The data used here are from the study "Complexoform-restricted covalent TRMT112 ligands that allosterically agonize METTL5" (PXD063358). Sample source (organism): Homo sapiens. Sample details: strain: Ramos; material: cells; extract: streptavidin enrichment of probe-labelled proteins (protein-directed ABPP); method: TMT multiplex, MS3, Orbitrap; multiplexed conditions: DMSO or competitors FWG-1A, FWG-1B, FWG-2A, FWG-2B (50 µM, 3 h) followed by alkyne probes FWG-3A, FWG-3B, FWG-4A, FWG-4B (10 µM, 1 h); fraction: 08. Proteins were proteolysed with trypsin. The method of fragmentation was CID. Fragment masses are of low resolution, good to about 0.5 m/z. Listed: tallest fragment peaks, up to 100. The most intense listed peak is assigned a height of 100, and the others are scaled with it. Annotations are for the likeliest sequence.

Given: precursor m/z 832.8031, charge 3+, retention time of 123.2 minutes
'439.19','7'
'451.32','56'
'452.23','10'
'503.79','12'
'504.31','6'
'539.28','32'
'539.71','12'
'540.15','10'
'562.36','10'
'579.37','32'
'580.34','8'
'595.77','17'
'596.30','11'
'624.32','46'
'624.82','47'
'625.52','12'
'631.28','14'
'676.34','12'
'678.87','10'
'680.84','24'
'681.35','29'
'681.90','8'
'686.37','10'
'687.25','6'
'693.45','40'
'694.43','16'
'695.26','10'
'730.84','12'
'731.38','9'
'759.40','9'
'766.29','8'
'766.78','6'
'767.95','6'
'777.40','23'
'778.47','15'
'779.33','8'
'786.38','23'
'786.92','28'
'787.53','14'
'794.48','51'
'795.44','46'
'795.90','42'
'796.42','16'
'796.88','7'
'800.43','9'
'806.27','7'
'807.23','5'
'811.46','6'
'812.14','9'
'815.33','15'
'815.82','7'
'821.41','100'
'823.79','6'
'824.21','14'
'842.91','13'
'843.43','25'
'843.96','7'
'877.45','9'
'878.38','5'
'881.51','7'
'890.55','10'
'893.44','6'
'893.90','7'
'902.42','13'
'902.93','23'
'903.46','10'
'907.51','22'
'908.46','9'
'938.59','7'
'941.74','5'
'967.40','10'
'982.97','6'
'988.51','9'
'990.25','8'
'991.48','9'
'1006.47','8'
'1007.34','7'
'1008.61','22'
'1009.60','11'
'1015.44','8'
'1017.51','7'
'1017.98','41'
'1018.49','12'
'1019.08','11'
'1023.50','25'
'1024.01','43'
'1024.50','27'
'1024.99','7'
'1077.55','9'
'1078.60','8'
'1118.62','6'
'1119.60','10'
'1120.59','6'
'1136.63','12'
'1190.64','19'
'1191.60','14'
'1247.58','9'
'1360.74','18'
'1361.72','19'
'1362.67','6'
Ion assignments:
y1: 451.32
y2: 579.37
y3: 693.45
y4: 794.48
y5: 907.51
y6: 1008.61
y7: 1136.63
b5: 877.45
b6: 1006.47
b7: 1077.55
b7 2+: 539.28
b8: 1190.64
b8 2+: 595.77
b9: 1247.58
b9 2+: 624.82
b10: 1360.74
b10 2+: 681.35
b12 2+: 795.90
b14 2+: 902.42
b16 2+: 1024.01
y2-NH3: 562.36
y4-NH3: 777.40
y5-NH3: 890.55
y7-H2O: 1118.62
y7-NH3: 1119.60
b6-H2O: 988.51
b14-H2O 2+: 893.44
y1 isotope: 452.23
y2 isotope: 580.34
y3 isotope: 694.43
b5 isotope: 878.38
y5 isotope: 908.46
y6 isotope: 1009.60
y7-NH3 isotope: 1120.59
b8 isotope: 1191.60
Proposed peptide: (tmtpro)-EAC(cam)IVEALGIQTLTNQK(tmtpro)
Confidence: secure
Other candidates: n/a
PTMs: a TMTpro tag on the N-terminus, carbamidomethylation on C3 and a TMTpro tag on K17 | Molecular formula: C96[13C]14H188N24[15N]4O34S | Mass error: -1.6 ppm | Share of listed intensity explained: 43% | Backbone bonds with an ion: 12 of 16 | From protein: Ankyrin repeat and LEM domain-containing protein 1 (ANKLE1, Q8NAG6) | Location: 551-567 | Observed mass: 2495.387 Da | Order taken from the database: E1-V5